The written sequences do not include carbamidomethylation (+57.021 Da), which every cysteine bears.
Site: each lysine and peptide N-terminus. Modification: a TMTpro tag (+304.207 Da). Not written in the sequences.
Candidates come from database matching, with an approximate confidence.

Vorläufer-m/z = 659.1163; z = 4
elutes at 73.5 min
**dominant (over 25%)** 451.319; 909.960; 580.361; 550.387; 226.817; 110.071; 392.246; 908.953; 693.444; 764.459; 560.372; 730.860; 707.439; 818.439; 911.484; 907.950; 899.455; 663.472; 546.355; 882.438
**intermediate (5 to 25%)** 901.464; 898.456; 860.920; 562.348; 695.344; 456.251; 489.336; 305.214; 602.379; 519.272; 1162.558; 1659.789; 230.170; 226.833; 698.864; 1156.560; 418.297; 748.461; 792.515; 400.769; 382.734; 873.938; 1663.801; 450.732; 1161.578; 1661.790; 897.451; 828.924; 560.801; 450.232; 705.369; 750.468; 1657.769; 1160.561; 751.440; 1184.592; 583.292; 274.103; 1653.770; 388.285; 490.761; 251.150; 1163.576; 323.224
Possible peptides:
1) MM(ox)IADIHEQAPYLHIVK, 55%
2) M(ox)MIADIHEQAPYLHIVK, 45%
The site of the modification is ambiguous.
From protein: Ppx protein (ppx, Q6MP50)
Species: Bdellovibrio bacteriovorus
Measured neutral mass: 2632.436 Da
Fragment matches under the best match: 110.071 imm(H); 305.214 whole tag; 400.769 y4(2+); 451.319 y1; 550.387 y2; 583.292 b2; 663.472 y3; 695.344 b9(2+); 730.860 b10(2+); 751.440 y10(2+); 818.439 b5-64; 860.920 b12(2+); 882.438 b5; 908.953 b13-17(2+)
Apparently also in the isolation window: LAAFGM(ox)SGEVIEK, charge 3, m/z 659.37; its peaks: 489.336 b2; 560.372 b3; 580.361 y2; 693.444 y3; 707.439 b4; 764.459 b5; 792.515 y4; 1184.592 b9

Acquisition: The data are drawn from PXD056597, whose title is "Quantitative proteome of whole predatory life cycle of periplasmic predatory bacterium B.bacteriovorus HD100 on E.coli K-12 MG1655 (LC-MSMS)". The sample was obtained from Bdellovibrio bacteriovorus HD100. Sample conditions: strain: HD100 and K-12 MG1655; material: cell pellet; genotype: wild type; medium: Ca/HEPES buffer. Protease for the digest: trypsin. What were the spectra measured on? Orbitrap Fusion Lumos.